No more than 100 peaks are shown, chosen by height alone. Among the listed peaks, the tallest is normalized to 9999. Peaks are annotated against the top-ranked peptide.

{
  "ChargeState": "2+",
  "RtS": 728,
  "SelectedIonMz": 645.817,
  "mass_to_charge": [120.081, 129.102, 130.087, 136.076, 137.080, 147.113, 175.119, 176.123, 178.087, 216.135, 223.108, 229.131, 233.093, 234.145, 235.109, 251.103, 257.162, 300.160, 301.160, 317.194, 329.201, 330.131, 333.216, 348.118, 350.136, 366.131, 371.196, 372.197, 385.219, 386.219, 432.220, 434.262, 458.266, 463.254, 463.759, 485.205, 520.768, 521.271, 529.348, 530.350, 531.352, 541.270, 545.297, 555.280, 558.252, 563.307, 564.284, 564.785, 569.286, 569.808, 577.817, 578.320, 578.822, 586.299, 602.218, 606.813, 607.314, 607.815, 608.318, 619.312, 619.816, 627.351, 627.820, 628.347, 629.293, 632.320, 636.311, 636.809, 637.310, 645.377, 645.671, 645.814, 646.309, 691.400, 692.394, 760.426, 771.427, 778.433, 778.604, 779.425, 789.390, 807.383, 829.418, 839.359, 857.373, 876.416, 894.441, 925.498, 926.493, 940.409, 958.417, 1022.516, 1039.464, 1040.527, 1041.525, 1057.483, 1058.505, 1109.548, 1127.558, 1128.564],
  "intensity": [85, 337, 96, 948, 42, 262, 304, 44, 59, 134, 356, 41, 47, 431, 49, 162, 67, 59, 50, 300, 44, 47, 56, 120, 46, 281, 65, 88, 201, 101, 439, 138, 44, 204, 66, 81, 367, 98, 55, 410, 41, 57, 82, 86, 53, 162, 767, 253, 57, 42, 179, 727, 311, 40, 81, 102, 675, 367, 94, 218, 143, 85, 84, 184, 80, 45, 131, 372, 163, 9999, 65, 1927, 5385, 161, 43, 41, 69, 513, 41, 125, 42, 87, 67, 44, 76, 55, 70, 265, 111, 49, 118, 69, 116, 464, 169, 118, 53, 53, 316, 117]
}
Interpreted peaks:
y1 +K 147.113
y2 +S 234.145
y3 +V 333.216
y4 +T 434.262
y5 +E 563.307
y6 +K 691.400
y7 +S 778.433
y8 +F 925.498
y8++ 463.254
y9 +D 1040.527
y9++ 520.768
y10 +S 1127.558
y10++ 564.284
b2 +YS 251.103
b3 +D 366.131
b7 857.373
b8 +T 958.417
b9 +V 1057.483
y1-H2O 129.102
y1-NH3 130.087
y2-H2O 216.135
y5-H2O 545.297
y7-H2O 760.426
y9-H2O 1022.516
y10-H2O 1109.548
y10-H2O++ 555.280
b2-H2O 233.093
b3-H2O 348.118
b7-H2O 839.359
b8-H2O 940.409
a2 223.108
precursor-H2O++ 636.809
precursor++ 645.814
FS internal 235.109
SDF internal 350.136
KETV internal 458.266
imm(F) 120.081
imm(Y) 136.076
imm(Y) isotope 137.080
y8++ isotope 463.759
y9++ isotope 521.271
y10++ isotope 564.785
precursor-H2O++ isotope 637.310
y8 isotope 926.493
y9 isotope 1041.525
y10 isotope 1128.564
Rank 1: YSDFSKETVSK [99%]
Chemical formula: C57H87N13O21 | Intensity explained: 33% | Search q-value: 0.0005 | Source protein: Arginine--tRNA ligase (argS, Q6LYG5) | Position in protein: 86-96 | Observed mass: 1289.619 Da | Termini: one end was not made by the enzyme | Order not shown by the fragments: none

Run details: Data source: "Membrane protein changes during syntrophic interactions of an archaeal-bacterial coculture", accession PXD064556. The study's record names Nitratidesulfovibrio vulgaris str. Hildenborough and Methanococcus maripaludis S2. Sample details: treatment: monoculture; material: whole cells; medium: CCMA medium, anaerobic, 37 °C; time: stationary phase. Protein digestion was performed with trypsin. The fragmentation method was HCD, and the measurements were made on Orbitrap Exploris 480.